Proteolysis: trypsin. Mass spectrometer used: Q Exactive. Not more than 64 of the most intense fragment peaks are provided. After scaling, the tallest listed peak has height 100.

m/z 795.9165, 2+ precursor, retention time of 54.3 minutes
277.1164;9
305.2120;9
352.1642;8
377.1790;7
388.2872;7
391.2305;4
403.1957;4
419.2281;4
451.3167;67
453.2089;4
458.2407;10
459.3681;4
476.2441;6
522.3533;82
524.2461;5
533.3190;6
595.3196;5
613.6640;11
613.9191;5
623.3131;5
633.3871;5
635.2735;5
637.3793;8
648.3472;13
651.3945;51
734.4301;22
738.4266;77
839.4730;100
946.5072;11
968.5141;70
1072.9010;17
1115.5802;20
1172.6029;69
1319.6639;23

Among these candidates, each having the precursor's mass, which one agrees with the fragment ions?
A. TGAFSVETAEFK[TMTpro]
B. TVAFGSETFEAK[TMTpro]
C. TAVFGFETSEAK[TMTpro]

The answer is C, TAVFGFETSEAK[TMTpro].

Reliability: 0.99
Fragment matches:
- 451.3167: y1
- 522.3533: y2
- 651.3945: y3
- 738.4266: y4
- 839.4730: y5
- 968.5141: y6
- 1115.5802: y7
- 1172.6029: y8
- 1319.6639: y9
- 419.2281: b4
- 476.2441: b5
- 623.3131: b6
- 633.3871: y3-18
- 458.2407: b5-18
- 391.2305: a4
- 595.3196: a6
- 277.1164: internal FE
- 352.1642: internal FGF
- 305.2120: cleaved tag